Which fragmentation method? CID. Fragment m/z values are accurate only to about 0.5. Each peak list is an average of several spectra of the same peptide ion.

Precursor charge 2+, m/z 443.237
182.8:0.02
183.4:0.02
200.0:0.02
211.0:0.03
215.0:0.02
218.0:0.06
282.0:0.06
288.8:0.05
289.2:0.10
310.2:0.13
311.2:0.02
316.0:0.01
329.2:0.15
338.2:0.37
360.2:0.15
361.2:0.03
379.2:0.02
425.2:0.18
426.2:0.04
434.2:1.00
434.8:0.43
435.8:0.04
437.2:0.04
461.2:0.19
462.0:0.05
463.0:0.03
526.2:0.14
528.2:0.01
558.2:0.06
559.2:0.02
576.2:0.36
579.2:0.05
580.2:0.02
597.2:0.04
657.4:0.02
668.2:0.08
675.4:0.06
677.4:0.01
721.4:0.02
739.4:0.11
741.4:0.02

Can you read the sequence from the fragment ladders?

The precursor at m/z 443.237, charge 2+, has a neutral mass of 884.459 Da.

y series | from C-terminus | start H2O + H+ (19.018):
y2 218.0: +199.0 = a gap consistent with A + K/Q
y3 289.2: +71.2 = A
y4 360.2: +71.0 = A
y5 461.2: +101.0 = T
y6 576.2: +115.0 = D
y7 675.4: +99.2 = V
Remainder from the last y ion to MH+: 210.1 = a gap consistent with L/I + P

b-ion ladder, read starting at the N-terminus, from a single proton (1.007):
b2 211.0: +210.0 = a gap consistent with L/I + P
b3 310.2: +99.2 = V
b4 425.2: +115.0 = D
b5 526.2: +101.0 = T
b6 597.2: +71.0 = A
b7 668.2: +71.0 = A
b8 739.4: +71.2 = A
Whole peptide (MH+, less water) minus the last b ion: 128.1 = K/Q

These singly charged ions give only part of the sequence: [210.0]VDTAAA(K/Q).

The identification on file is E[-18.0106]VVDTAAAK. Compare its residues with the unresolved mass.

Gap 210.0 -> E[-18.0106]V (210.100)
Its calculated mass is 884.460 Da, and the precursor gives 884.459.

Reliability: 0.99
Ion assignments: parent-H2O(2+) at 434.2, y7(2+) at 338.2, y6 at 576.2, y5 at 461.2, b4 at 425.2, y7-H2O(2+) at 329.2, y4 at 360.2, b5 at 526.2, b3 at 310.2, b8 at 739.4, y3 at 289.2, b7 at 668.2, y2 at 218.0, y6-H2O at 558.2, y7 at 675.4, a3 at 282.0, b6-H2O at 579.2, b6 at 597.2, b4 M+1 at 426.2, b2 at 211.0, y4 M+1 at 361.2, y7-H2O at 657.4, b6-H2O M+1 at 580.2